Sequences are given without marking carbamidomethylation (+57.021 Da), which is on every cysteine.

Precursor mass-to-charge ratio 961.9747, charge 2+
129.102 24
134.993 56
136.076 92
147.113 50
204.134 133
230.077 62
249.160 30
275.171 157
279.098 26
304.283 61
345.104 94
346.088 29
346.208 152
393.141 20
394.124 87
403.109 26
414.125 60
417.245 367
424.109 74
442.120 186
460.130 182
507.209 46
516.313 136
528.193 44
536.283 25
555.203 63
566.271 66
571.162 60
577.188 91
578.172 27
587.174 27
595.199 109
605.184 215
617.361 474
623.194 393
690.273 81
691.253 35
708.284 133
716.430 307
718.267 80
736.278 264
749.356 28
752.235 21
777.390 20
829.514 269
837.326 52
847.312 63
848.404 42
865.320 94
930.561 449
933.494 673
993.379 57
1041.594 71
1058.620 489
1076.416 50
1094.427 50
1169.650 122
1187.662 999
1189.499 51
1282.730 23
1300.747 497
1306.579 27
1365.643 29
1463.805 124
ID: GGDDDYIEQTLVTVAAAGK, probability 99%
Modifications: none; Molecular formula: C82H131N21O32; Precursor error: +4.1 ppm; Share of listed intensity explained: 82%; From protein: Transcriptional repressor protein YY1 (YY1, P25490); Neutral mass: 1921.935 Da
Ion assignments:
m/z 147.11: y1
m/z 204.13: y2
m/z 275.17: y3
m/z 346.21: y4
m/z 417.25: y5
m/z 516.31: y6
m/z 617.36: y7
m/z 716.43: y8
m/z 829.51: y9
m/z 930.56: y10
m/z 1058.62: y11
m/z 1187.66: y12
m/z 1300.75: y13
m/z 1463.81: y14
m/z 230.08: b3
m/z 345.10: b4
m/z 460.13: b5
m/z 623.19: b6
m/z 736.28: b7
m/z 865.32: b8
m/z 993.38: b9
m/z 1094.43: b10
m/z 1306.58: b12
m/z 129.10: y1-H2O
m/z 1041.59: y11-NH3
m/z 1169.65: y12-H2O
m/z 1282.73: y13-H2O
m/z 442.12: b5-H2O
m/z 605.18: b6-H2O
m/z 718.27: b7-H2O
m/z 847.31: b8-H2O
m/z 1076.42: b10-H2O
m/z 1189.50: b11-H2O
m/z 595.20: a6
m/z 708.28: a7
m/z 837.33: a8
m/z 279.10: int DY
m/z 346.09: int DDD
m/z 394.12: int DDY
m/z 403.11: int GDDD
m/z 507.21: int DDYI
m/z 136.08: imm Y

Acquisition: Sample source (organism): Homo sapiens. Experimental condition: strain: U2OS; material: cells; extract: SUMO-modified peptides enriched; method: Q Exactive HF, fractionated; fraction: fraction 2. Fragmentation by HCD.